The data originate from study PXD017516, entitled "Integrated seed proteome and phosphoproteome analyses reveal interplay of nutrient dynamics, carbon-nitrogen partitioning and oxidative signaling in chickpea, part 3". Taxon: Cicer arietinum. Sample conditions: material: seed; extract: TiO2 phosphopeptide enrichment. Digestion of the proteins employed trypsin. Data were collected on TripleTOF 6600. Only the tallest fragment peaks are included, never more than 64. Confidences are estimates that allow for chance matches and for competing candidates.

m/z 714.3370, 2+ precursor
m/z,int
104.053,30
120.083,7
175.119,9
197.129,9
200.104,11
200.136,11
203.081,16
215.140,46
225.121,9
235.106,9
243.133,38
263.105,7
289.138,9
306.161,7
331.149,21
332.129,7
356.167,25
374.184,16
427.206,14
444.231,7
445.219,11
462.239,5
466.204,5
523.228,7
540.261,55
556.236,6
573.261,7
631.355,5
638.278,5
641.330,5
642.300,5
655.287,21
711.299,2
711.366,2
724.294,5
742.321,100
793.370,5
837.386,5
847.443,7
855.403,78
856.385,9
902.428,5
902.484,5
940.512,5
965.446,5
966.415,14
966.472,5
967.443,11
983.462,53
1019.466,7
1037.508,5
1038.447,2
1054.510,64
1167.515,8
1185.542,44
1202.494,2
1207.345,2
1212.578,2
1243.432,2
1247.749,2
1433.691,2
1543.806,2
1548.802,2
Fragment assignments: 175.119 = y1 +R; 306.161 = y2 +M; 540.261 = y4 +FS; 655.287 = y5 +D; 742.321 = y6 +S; 855.403 = y7 +I; 983.462 = y8 +Q; 1054.510 = y9 +A; 1185.542 = y10 +M; 243.133 = b2 +EI; 445.219 = b4 +MA; 289.138 = y2-NH3; 523.228 = y4-NH3; 837.386 = y7-H2O; 965.446 = y8-H2O; 1167.515 = y10-H2O; 225.121 = b2-H2O; 356.167 = b3-H2O; 427.206 = b4-H2O; 556.236 = b5-NH3; 215.140 = a2; 200.104 = int AQ; 235.106 = int FS; 263.105 = int DF; 444.231 = int IMAQ; 104.053 = imm. M; 120.083 = imm. F
Shortlist:
* EIMAQISDFSMR [very high, 99%]
Monoisotopic mass: 1426.6585 Da
Mass error: +0.7 ppm
Explained intensity: 76%
Cleavages seen: 9 of 11
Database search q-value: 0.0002
Protein: Cytochrome P450 71A1-like (LOC101504821, A0A1S2YAB6)
Residues: 226-237
Residues whose order the peaks leave open: E1-I2, F9-S10